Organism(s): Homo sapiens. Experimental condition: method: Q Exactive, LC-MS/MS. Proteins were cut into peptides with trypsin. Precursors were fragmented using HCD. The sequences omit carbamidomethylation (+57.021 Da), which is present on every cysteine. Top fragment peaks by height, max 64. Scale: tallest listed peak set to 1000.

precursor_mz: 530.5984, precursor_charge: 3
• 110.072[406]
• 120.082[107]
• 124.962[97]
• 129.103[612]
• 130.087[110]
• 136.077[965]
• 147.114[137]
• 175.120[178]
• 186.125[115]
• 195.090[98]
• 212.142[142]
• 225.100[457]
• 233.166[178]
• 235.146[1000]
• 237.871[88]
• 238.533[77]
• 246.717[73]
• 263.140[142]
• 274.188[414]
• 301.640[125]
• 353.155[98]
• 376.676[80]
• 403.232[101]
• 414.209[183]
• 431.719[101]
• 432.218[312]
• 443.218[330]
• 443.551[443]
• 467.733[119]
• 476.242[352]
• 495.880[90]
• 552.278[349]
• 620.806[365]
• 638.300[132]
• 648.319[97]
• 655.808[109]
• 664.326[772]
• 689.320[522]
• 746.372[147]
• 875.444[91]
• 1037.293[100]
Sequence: YVSHGATGKGNDQ[Deamidated]VR
Confidence: fairly high
Formula: C66H104N22O24 | Bonds covered: 8 of 14 | From protein: Argininosuccinate synthase (ASS1, P00966) | Residues: 113-127 | Organism: Homo sapiens | Observed mass: 1588.773 Da | Residues the ladder does not order: G5-K9, G10-D12
Peak assignments: y1 175.120, y2 274.188, y3 403.232, y6 689.320, y11++ 552.278, y12++ 620.806, y12+++ 414.209, y13++ 664.326, y13+++ 443.218, y14+++ 476.242, b2 263.140, y13-NH3++ 655.808, a2 235.146, int(GK) 186.125, int(HG) 195.090, int(SH) 225.100, int(SHGA) 353.155, immonium H 110.072, immonium Y 136.077, y13+++ M+1 443.551